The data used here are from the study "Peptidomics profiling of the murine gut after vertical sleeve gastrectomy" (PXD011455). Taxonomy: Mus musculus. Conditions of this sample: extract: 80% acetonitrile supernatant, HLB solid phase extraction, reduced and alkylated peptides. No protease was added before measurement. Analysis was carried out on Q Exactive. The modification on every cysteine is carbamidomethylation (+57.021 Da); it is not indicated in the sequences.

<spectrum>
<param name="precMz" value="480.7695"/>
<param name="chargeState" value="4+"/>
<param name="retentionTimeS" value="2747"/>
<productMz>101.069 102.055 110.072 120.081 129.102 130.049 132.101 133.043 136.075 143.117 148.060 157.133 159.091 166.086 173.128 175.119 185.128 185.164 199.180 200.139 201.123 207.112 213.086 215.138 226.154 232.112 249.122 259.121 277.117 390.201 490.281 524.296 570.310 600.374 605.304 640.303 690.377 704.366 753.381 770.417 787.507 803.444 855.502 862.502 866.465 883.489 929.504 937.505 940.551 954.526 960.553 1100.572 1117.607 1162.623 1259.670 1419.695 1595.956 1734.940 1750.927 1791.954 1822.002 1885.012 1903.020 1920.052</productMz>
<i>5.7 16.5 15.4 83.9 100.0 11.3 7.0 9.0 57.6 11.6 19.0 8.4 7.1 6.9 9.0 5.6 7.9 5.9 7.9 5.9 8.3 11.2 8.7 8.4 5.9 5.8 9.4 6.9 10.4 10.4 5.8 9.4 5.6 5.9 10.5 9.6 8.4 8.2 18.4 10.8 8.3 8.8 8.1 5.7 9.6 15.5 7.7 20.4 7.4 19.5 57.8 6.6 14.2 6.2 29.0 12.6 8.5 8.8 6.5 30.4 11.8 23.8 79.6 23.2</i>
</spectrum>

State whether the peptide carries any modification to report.
None.

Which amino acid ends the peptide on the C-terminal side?
E = glutamate.

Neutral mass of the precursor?
Evaluating 4 × (m/z − 1.00728) gives 1919.049 Da.

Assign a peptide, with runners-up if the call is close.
{"KGERADLIAYLKKATNE": "99%"}

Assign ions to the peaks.
148.060 (y1 +E) | 690.377 (y6) | 803.444 (y14 2+) | 1734.940 (y15 +E) | 1791.954 (y16 +G) | 770.417 (b7) | 883.489 (b8 +I) | 954.526 (b9 +A) | 1117.607 (b10 +Y) | 130.049 (y1-H2O) | 524.296 (b5-H2O) | 640.303 (b6-NH3) | 753.381 (b7-NH3) | 866.465 (b8-NH3) | 937.505 (b9-NH3) | 1100.572 (b10-NH3) | 855.502 (a8) | 1920.052 (parent) | 102.055 (immonium E) | 136.075 (immonium Y)

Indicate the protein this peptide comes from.
Cytochrome c, somatic (Cycs, P62897), residues 89 to 105.

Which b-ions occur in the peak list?
b7, b8, b9 and b10.

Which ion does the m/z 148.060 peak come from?
At m/z 148.060 the ion is y1, which denotes the last residue (E), charge 1+.

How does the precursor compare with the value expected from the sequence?
The expected m/z is 480.7692, making the error +0.7 ppm.